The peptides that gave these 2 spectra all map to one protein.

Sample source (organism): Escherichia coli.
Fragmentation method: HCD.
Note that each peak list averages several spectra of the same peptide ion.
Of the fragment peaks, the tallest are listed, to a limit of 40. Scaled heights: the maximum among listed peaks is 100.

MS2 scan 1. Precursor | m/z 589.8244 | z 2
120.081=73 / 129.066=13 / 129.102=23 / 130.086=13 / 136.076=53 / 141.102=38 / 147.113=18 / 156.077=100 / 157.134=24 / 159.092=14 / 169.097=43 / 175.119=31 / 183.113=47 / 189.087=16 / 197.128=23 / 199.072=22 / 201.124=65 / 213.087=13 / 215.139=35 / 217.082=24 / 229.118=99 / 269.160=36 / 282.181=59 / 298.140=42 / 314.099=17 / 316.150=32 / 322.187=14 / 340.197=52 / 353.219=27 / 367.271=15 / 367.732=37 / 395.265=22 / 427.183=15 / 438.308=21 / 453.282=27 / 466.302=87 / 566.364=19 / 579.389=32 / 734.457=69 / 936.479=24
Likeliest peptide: LDSEPALIALH (0.99)
Fragment assignments:
120.081=73 (none) / 129.066=13 (none) / 129.102=23 (none) / 130.086=13 (none) / 136.076=53 (none) / 141.102=38 (int PA-CO) / 147.113=18 (none) / 156.077=100 (y1+) / 157.134=24 (none) / 159.092=14 (none) / 169.097=43 (int PA) / 175.119=31 (none) / 183.113=47 (none) / 189.087=16 (int SE-CO) / 197.128=23 (none) / 199.072=22 (int SE-H2O) / 201.124=65 (a2+) / 213.087=13 (none) / 215.139=35 (none) / 217.082=24 (int SE) / 229.118=99 (b2+) / 269.160=36 (y2+) / 282.181=59 (int PAL) / 298.140=42 (b3-H2O+) / 314.099=17 (none) / 316.150=32 (b3+) / 322.187=14 (y3-H2O+) / 340.197=52 (y3+) / 353.219=27 (none) / 367.271=15 (none) / 367.732=37 (y7++) / 395.265=22 (int PALI) / 427.183=15 (b4-H2O+) / 438.308=21 (none) / 453.282=27 (y4+) / 466.302=87 (int PALIA) / 566.364=19 (y5+) / 579.389=32 (int PALIAL) / 734.457=69 (y7+) / 936.479=24 (none)

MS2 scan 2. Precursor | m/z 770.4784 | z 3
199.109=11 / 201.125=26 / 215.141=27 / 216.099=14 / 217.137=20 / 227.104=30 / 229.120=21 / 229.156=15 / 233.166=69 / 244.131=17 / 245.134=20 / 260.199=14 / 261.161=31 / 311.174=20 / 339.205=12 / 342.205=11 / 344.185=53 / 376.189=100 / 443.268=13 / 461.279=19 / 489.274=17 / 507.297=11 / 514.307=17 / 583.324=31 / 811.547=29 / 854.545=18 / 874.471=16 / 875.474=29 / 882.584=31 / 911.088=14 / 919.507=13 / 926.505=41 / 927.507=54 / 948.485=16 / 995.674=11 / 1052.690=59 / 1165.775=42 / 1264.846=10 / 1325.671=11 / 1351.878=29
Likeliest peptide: LFDIIAATISVLGIAPNKLVLK (0.99)
Fragment assignments:
199.109=11 (none) / 201.125=26 (int IS) / 215.141=27 (int TI) / 216.099=14 (none) / 217.137=20 (none) / 227.104=30 (none) / 229.120=21 (int DI) / 229.156=15 (none) / 233.166=69 (a2+) / 244.131=17 (int AAT) / 245.134=20 (none) / 260.199=14 (y2+) / 261.161=31 (b2+) / 311.174=20 (none) / 339.205=12 (int GIAP) / 342.205=11 (int DII) / 344.185=53 (none) / 376.189=100 (b3+) / 443.268=13 (none) / 461.279=19 (a4+) / 489.274=17 (b4+) / 507.297=11 (none) / 514.307=17 (none) / 583.324=31 (none) / 811.547=29 (y7+) / 854.545=18 (y17++) / 874.471=16 (none) / 875.474=29 (none) / 882.584=31 (y8+) / 911.088=14 (y18++) / 919.507=13 (none) / 926.505=41 (none) / 927.507=54 (none) / 948.485=16 (none) / 995.674=11 (y9+) / 1052.690=59 (y10+) / 1165.775=42 (y11+) / 1264.846=10 (y12+) / 1325.671=11 (none) / 1351.878=29 (y13+)

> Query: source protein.
Ribosomal RNA large subunit methyltransferase K/L (rlmL, P75864).

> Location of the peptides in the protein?
LDSEPALIALH (316-326), LFDIIAATISVLGIAPNKLVLK (459-480).

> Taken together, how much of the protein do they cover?
The peptides cover 33 of the 702 residues, i.e. 5%.